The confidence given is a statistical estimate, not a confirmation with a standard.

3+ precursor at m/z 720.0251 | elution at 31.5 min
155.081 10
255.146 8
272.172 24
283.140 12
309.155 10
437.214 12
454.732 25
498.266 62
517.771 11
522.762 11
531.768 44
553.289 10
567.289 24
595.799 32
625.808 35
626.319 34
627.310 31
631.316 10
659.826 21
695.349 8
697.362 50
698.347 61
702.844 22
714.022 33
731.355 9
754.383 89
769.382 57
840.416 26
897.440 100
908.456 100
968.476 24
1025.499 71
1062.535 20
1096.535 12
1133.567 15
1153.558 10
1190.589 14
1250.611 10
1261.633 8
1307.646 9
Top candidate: [Acetyl]-LRGDAAAGPGPGAGAGAAAEPEPR
Certainty: very high, 99%
Formula: C90H144N30O32
Calculated monoisotopic mass: 2157.0563 Da
Precursor mass error: -1.3 ppm
Matched intensity: 97%
Cleavages seen: 15 of 23
Protein: Nucleoredoxin (NXN, Q6DKJ4)
Residues: 60-83
Observed mass: 2157.053 Da
What each peak is:
155.081 10 internal GP
255.146 8 y_2-NH3
272.172 24 y_2
283.140 12 internal AGPG
309.155 10 internal GPGP
437.214 12 internal PGPGAG
454.732 25 b_10^2+
498.266 62 y_4
517.771 11 unknown
522.762 11 b_12-H2O^2+
531.768 44 b_12^2+
553.289 10 unknown
567.289 24 b_13^2+
595.799 32 b_14^2+
625.808 35 y_14^2+
626.319 34 b_6
627.310 31 y_5
631.316 10 b_15^2+
659.826 21 b_16^2+
695.349 8 b_17^2+
697.362 50 b_7
698.347 61 y_6
702.844 22 y_16^2+
714.022 33 precursor-H2O^3+
731.355 9 y_17^2+
754.383 89 b_8
769.382 57 y_7
840.416 26 y_8
897.440 100 y_9
908.456 100 b_10
968.476 24 y_10
1025.499 71 y_11
1062.535 20 b_12
1096.535 12 y_12
1133.567 15 b_13
1153.558 10 y_13
1190.589 14 b_14
1250.611 10 y_14
1261.633 8 b_15
1307.646 9 unknown

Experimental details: This one is from Homo sapiens. Protein cleavage by trypsin. The technique used to fragment the peptides was HCD.